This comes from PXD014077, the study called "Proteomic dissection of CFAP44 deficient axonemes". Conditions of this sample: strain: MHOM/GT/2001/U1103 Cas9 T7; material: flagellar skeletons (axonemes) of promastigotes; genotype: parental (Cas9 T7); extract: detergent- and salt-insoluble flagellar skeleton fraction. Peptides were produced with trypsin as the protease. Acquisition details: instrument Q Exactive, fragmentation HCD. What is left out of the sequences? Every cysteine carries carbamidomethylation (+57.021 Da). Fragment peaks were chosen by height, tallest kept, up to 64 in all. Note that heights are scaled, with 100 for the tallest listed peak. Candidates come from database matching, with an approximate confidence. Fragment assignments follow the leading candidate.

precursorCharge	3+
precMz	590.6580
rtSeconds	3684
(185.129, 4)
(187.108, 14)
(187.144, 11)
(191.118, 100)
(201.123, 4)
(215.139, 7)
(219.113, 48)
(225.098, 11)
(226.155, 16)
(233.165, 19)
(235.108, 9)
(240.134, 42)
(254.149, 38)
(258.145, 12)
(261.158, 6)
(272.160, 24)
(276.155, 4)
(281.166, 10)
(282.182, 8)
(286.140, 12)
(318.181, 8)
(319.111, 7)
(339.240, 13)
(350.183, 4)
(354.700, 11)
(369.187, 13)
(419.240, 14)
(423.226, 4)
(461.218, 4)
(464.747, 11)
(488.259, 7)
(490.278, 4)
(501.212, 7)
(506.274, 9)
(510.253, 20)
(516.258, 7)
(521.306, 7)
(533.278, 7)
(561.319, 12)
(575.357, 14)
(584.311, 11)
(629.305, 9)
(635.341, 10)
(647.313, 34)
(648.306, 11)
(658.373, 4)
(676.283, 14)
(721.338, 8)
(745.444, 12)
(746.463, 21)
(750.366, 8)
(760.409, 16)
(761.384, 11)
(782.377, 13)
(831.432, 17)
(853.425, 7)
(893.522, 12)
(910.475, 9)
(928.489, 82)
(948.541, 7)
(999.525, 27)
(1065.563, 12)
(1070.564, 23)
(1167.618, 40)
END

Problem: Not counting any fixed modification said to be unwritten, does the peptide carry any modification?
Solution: No.

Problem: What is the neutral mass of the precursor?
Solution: Multiplying (m/z − 1.00728) by 3 gives a neutral mass of 1768.952 Da.

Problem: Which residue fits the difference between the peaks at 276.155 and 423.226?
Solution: Gap of 147.071 observed, consistent with residue mass 147.068 for phenylalanine (F).

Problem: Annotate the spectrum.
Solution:
185.13 internal AL
187.14 internal TL-CO
191.12 a2
215.14 internal TL
219.11 b2
225.10 internal HS
233.17 internal FL-CO
235.11 internal SF
240.13 internal PAA
254.15 internal LGT-H2O
258.15 y2-H2O
261.16 internal FL
272.16 internal LGT
276.16 y2
282.18 internal LPA
318.18 internal FLG
419.24 internal PALH
423.23 y3
464.75 y8^2
501.21 internal HSFE
506.27 internal PALHS
510.25 y4
521.31 internal PAAPAL
584.31 y11^2
629.31 y5-H2O
647.31 y5
831.43 y7
910.48 y8-H2O
928.49 y8
999.53 y9
1070.56 y10
1167.62 y11

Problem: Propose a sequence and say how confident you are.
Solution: AFLGTLPAAPALHSFEK
P(correct): 99%

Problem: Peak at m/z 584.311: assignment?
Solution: The identity of the m/z 584.311 peak is y11^2: the last 11 residues (PAAPALHSFEK), charge 2+.